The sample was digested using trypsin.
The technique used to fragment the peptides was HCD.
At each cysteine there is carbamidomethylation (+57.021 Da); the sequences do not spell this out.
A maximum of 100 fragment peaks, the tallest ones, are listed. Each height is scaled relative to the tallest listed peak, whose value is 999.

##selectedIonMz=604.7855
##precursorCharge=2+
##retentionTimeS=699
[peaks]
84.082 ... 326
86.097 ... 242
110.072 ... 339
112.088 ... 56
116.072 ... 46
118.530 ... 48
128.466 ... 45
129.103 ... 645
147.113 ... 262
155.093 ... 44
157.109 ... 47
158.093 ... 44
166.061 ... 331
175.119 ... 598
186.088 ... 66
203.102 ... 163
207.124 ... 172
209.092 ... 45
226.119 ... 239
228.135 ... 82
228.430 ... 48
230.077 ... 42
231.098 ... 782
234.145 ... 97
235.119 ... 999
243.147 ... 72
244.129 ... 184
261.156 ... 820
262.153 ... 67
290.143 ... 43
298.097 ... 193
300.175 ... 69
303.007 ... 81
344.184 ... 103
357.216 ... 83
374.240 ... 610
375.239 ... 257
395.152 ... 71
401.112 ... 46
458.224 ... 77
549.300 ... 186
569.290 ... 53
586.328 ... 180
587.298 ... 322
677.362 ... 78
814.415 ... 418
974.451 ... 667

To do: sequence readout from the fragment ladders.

The precursor, m/z 604.7855 with charge state 2+, has neutral mass 1207.556 Da.

y series (read from the C-terminus; start 19.018, water plus a proton):
y1 175.119: +156.101 = R
y2 262.153: +87.034 = S
y3 375.239: +113.086 = L/I
y5 549.300: +174.061 = perhaps S + S
y6 677.362: +128.062 = Q
y7 814.415: +137.053 = H
y8 974.451: +160.036 = C(+57.02)
MH+ exceeds the last y ion by 234.11, corresponding to a gap (could be A + Y, or F + S, or H + P, in either order)

Take a proton (1.007) as the start and read the b series from the N-terminus:
b2 235.119: +234.112 = a gap (could be A + Y, or F + S, or H + P, in either order)
b3 395.152: +160.033 = C(+57.02)

So far the sequence reads <234.112>CHQ<174.061>LSR, with masses in place of the unread parts. I and L are not distinguished.

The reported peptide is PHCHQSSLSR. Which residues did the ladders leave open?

234.112 Da is PH, whose residues add up to 234.112.
174.061 Da is SS, whose residues add up to 174.064.
The peptide's calculated mass is 1207.552 Da.

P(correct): 99%
Identified fragments: 175.119 y1; 262.153 y2; 375.239 y3; 549.300 y5; 677.362 y6; 814.415 y7; 974.451 y8; 235.119 b2; 395.152 b3; 157.109 y1-H2O; 158.093 y1-NH3; 207.124 a2; 86.097 imm. L/I; 110.072 imm. H; 112.088 imm. R-NH3